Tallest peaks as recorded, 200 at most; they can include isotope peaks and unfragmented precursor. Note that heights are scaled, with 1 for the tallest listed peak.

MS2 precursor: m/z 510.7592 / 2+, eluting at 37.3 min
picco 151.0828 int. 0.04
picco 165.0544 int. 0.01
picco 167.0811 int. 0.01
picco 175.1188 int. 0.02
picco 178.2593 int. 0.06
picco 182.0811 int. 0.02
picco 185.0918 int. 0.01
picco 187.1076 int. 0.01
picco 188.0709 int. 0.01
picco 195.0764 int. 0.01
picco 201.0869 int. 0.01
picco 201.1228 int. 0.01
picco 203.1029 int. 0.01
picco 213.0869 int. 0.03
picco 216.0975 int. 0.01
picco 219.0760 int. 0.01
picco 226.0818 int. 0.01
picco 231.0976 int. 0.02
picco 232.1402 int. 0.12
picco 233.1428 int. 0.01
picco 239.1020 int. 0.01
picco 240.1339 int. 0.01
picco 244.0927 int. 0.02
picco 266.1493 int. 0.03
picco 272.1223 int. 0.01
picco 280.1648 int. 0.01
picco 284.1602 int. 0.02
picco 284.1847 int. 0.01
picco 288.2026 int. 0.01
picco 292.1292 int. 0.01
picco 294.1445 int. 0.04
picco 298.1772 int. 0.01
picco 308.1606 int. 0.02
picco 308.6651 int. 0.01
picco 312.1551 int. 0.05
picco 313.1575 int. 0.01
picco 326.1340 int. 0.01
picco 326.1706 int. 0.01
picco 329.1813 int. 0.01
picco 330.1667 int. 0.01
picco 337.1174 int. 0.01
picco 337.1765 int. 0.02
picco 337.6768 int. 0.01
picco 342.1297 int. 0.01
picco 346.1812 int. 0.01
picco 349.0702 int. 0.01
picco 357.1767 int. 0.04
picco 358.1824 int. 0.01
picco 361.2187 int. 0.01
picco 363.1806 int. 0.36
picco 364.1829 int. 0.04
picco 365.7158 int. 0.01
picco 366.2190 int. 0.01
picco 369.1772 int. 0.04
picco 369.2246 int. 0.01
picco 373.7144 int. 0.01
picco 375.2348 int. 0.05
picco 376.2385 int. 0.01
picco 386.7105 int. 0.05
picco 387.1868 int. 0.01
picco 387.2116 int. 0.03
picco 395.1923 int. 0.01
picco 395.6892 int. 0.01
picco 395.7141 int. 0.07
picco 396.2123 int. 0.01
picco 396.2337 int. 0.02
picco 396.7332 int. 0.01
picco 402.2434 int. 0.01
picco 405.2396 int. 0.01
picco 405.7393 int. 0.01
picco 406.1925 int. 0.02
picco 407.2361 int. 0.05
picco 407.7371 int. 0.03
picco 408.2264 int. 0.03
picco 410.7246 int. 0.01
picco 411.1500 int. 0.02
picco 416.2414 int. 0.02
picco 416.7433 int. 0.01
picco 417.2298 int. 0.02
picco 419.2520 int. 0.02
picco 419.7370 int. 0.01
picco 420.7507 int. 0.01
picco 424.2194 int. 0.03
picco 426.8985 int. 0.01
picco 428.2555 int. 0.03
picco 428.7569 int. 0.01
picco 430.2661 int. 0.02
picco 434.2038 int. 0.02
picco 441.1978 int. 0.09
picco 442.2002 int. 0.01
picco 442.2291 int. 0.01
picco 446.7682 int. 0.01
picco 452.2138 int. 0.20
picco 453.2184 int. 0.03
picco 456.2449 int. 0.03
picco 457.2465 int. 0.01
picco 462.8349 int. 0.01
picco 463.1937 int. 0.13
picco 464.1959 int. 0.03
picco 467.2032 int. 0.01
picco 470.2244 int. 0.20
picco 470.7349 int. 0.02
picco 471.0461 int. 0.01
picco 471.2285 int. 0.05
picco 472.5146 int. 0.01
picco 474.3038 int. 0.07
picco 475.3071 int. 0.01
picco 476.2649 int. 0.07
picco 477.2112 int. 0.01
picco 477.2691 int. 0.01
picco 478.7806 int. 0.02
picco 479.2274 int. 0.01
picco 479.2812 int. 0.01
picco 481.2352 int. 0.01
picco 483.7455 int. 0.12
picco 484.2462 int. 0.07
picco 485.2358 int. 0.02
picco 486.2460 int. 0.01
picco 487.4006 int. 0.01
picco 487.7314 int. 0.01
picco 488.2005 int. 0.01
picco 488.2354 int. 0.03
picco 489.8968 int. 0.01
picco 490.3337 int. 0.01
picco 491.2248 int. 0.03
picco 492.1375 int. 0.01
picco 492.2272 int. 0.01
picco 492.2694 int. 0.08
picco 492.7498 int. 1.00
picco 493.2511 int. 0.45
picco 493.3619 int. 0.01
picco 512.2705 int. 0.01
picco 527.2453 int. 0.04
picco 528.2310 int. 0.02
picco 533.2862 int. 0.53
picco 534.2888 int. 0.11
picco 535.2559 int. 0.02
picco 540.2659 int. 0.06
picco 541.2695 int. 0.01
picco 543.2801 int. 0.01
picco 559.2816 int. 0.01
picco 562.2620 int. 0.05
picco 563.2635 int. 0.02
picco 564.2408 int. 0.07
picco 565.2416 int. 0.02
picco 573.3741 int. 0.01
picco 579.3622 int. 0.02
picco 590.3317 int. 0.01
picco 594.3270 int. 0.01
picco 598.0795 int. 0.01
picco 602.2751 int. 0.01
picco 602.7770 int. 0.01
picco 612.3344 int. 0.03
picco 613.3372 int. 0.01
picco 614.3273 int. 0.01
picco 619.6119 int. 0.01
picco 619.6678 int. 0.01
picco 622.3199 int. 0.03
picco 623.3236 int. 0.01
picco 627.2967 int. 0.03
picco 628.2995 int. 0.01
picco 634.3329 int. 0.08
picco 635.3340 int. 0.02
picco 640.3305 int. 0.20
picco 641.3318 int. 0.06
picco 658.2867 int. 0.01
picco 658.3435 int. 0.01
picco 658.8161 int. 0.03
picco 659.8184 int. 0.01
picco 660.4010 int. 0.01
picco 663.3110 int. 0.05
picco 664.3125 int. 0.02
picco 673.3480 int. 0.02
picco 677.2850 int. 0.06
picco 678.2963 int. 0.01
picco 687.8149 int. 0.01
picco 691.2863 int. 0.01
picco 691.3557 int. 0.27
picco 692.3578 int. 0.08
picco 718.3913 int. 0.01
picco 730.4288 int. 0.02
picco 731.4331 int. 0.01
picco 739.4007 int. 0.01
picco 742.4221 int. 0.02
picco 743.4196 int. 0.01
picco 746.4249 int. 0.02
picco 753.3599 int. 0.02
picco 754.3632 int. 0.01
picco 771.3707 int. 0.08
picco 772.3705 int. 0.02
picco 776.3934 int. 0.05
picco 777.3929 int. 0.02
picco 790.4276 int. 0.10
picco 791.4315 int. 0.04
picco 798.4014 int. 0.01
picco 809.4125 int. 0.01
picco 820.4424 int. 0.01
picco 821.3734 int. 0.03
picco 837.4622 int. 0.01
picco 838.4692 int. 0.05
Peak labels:
175.1188 → y(1) +R
232.1402 → y(2) +G
363.1806 → y(3) +M
476.2649 → y(4) +I
533.2862 → y(5) +G
634.3329 → y(6) +T
691.3557 → y(7) +G
346.1812 → y(7) 2+
790.4276 → y(8) +V
395.7141 → y(8) 2+
231.0976 → b(2) +ET
330.1667 → b(3) +V
387.1868 → b(4) +G
488.2354 → b(5) +T
658.3435 → b(7) +GI
673.3480 → y(7)-H2O
337.1765 → y(7)-H2O 2+
386.7105 → y(8)-H2O 2+
213.0869 → b(2)-H2O
312.1551 → b(3)-H2O
369.1772 → b(4)-H2O
470.2244 → b(5)-H2O
527.2453 → b(6)-H2O
640.3305 → b(7)-H2O
771.3707 → b(8)-H2O
203.1029 → a(2)
201.1228 → int. TV
216.0975 → int. GTG
329.1813 → int. GTGI
233.1428 → y(2) iso1
313.1575 → b(3)-H2O iso1
337.6768 → y(7)-H2O 2+ iso1
364.1829 → y(3) iso1
387.2116 → y(8)-H2O 2+ iso1
396.2123 → y(8) 2+ iso1
471.2285 → b(5)-H2O iso1
477.2691 → y(4) iso1
534.2888 → y(5) iso1
635.3340 → y(6) iso1
641.3318 → b(7)-H2O iso1
692.3578 → y(7) iso1
772.3705 → b(8)-H2O iso1
791.4315 → y(8) iso1
Best match: ETVGTGIMGR [confident]
Modifications: none | Error: -3.1 ppm | Share of listed intensity explained: 40% | Cleavages seen: 8 of 9 | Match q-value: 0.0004 | From protein: Type II inositol 1,4,5-trisphosphate 5-phosphatase (INPP5B, P32019) | Species: Homo sapiens | Residues the ladder does not order: E1-T2
Further peaks fit a co-eluting peptide: NELVSTHGY, charge 2, m/z 510.24; its peaks: y(1) 182.0811, y(2) 239.1020, b(2) 244.0927, b(3) 357.1767, b(4) 456.2449, y(4) 477.2112, b(5) 543.2801, y(5) 564.2408, y(6) 663.3110, y(7) 776.3934

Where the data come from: The sample derives from Homo sapiens. Sample conditions: material: brain tumor tissue; clinical group: medulloblastoma; extract: HLA class I immunoprecipitation (W6/32). The peptides were measured without protease digestion. Data were collected with CID fragmentation on Orbitrap Fusion Lumos.